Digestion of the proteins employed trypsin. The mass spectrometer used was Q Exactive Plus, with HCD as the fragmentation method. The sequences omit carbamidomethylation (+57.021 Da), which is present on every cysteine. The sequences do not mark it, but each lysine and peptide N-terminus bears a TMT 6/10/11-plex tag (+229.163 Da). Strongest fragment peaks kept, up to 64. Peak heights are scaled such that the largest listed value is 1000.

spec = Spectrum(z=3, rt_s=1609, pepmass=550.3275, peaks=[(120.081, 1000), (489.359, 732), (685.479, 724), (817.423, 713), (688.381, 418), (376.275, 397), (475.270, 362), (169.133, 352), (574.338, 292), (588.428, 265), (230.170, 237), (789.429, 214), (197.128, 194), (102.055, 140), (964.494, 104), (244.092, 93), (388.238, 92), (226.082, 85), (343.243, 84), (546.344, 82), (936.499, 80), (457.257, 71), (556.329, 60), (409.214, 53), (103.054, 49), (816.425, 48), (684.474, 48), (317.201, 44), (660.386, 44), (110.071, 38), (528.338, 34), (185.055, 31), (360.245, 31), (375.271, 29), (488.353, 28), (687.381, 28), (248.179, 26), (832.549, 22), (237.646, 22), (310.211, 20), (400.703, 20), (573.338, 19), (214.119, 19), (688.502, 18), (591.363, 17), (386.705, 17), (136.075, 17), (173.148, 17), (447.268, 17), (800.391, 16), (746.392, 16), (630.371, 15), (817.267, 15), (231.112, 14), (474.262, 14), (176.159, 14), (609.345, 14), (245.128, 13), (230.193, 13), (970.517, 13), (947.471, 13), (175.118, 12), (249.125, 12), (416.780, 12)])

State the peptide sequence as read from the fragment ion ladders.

The precursor is at m/z 550.3275, its charge is 3+, and its neutral mass is 1647.961 Da.

The y series goes from the C-terminus, and its starting value is water plus a proton (19.018):
y1 376.275: +357.257 = K(+229.16)
y2 489.359: +113.084 = L/I
y3 588.428: +99.069 = V
y4 685.479: +97.051 = P
y5 832.549: +147.070 = F
What is left from the last y ion to MH+: 816.42 = unidentified residues

b-ion ladder, read starting at the N-terminus, from a single proton (1.007):
b1 317.201: +316.194 = S with the terminal +229.16
b2 388.238: +71.037 = A
b3 475.270: +87.032 = S
b4 574.338: +99.068 = V
b5 688.381: +114.043 = N
b6 817.423: +129.042 = E
b7 964.494: +147.071 = F

The peptide matched here is SASVNEFPVLK; its mass is calculated as 1647.960 Da. Caveat: nothing in these steps tells L from I.

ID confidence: almost certain
What each peak is:
mz,ion
376.275,y1
489.359,y2
588.428,y3
685.479,y4
343.243,y4^2
832.549,y5
416.780,y5^2
317.201,b1
388.238,b2
475.270,b3
574.338,b4
688.381,b5
817.423,b6
964.494,b7
457.257,b3-H2O
556.329,b4-H2O
800.391,b6-NH3
947.471,b7-NH3
360.245,a2
546.344,a4
660.386,a5
789.429,a6
936.499,a7
169.133,internal PV-CO
197.128,internal PV
214.119,internal VN
226.082,internal NE-H2O
244.092,internal NE
245.128,internal FP
310.211,internal PVL
102.055,immonium E
120.081,immonium F
230.170,cleaved tag